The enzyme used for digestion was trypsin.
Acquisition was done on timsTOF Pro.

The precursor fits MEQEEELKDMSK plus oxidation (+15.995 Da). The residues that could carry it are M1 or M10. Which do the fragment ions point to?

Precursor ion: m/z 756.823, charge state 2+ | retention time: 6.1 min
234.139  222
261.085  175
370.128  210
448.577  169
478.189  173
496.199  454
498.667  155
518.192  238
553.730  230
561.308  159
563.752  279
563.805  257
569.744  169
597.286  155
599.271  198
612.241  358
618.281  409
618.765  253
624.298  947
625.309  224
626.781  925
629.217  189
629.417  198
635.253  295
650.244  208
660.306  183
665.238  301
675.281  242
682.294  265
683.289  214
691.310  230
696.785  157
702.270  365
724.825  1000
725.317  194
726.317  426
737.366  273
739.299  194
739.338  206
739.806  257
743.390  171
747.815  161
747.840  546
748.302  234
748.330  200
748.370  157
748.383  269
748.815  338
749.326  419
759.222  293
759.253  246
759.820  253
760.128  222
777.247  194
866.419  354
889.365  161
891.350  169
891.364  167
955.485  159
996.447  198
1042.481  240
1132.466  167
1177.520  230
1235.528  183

The fragment evidence, y4 at 496.199, y5 at 624.298 and y10(2+) at 626.781, agrees with M10 but not with M1. The peptide is MEQEEELKDM(+15.99)SK, with the modification on M10.

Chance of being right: 99%
Fragment matches: 234.139 is y2 | 261.085 is b2 | 478.189 is y4-H2O | 496.199 is y4 | 518.192 is b4 | 618.281 is y10-NH3(2+) | 624.298 is y5 | 626.781 is y10(2+) | 629.217 is b5-H2O | 682.294 is y11-H2O(2+) | 691.310 is y11(2+) | 724.825 is precursor-CH4SO(2+) | 737.366 is y6 | 747.815 is precursor-H2O(2+) | 748.330 is precursor-NH3(2+) | 759.253 is b6-NH3 | 866.419 is y7 | 889.365 is b7 | 1132.466 is b9 | 1235.528 is y10-NH3